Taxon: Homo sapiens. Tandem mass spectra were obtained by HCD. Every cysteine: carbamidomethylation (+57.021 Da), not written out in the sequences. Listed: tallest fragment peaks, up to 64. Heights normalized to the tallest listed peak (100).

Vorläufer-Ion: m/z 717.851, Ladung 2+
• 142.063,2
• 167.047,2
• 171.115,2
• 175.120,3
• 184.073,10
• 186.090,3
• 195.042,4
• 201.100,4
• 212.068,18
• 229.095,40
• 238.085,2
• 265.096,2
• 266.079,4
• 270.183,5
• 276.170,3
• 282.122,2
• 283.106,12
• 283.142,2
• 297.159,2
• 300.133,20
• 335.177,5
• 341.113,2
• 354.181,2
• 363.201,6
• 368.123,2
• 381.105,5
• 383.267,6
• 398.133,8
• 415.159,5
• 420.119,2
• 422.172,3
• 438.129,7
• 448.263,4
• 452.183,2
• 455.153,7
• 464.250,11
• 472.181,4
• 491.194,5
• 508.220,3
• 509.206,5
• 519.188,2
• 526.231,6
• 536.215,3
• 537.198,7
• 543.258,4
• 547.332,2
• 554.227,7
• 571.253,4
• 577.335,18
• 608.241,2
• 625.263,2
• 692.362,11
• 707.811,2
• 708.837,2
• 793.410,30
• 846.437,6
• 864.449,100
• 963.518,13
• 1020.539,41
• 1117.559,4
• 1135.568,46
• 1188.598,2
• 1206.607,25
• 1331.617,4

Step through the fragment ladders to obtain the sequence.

The precursor at m/z 717.851 with charge 2+ has a neutral mass of 1433.687 Da.

y ions read from the C-terminal end; the starting point is water plus a proton (19.018):
y1 175.120: +156.102 = R
y2 276.170: +101.050 = T
y3 363.201: +87.031 = S
y4 464.250: +101.049 = T
y5 577.335: +113.085 = L/I
y6 692.362: +115.027 = D
y7 793.410: +101.048 = T
y8 864.449: +71.039 = A
y9 963.518: +99.069 = V
y10 1020.539: +57.021 = G
y11 1135.568: +115.029 = D
y12 1206.607: +71.039 = A
Taking the last y ion from MH+ leaves 228.09 = perhaps M + P, or N + N (order unknown)

The b series is read from the N-terminus and starts from a proton (1.007):
b2 229.095: +228.088 = perhaps M + P, or N + N (order unknown)
b3 300.133: +71.038 = A
b4 415.159: +115.026 = D
b5 472.181: +57.022 = G
b6 571.253: +99.072 = V

That gives [228.088]ADGVATDLTSTR; these steps do not settle the rest. Any L could be I.

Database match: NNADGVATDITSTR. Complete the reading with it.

Gap 228.088 -> NN (228.086)
The whole peptide comes to 1433.675 Da, against 1433.687 measured.

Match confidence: high, 99%
Fragment assignments:
m/z 171.115: internal VA
m/z 175.120: y1
m/z 186.090: internal NA
m/z 201.100: a2
m/z 212.068: b2-NH3
m/z 229.095: b2
m/z 276.170: y2
m/z 282.122: b3-H2O
m/z 283.106: b3-NH3
m/z 300.133: b3
m/z 363.201: y3
m/z 398.133: b4-NH3
m/z 415.159: b4
m/z 455.153: b5-NH3
m/z 464.250: y4
m/z 472.181: b5
m/z 543.258: a6
m/z 554.227: b6-NH3
m/z 571.253: b6
m/z 577.335: y5
m/z 625.263: b7-NH3
m/z 692.362: y6
m/z 793.410: y7
m/z 846.437: y8-H2O
m/z 864.449: y8
m/z 963.518: y9
m/z 1020.539: y10
m/z 1117.559: y11-H2O
m/z 1135.568: y11
m/z 1188.598: y12-H2O
m/z 1206.607: y12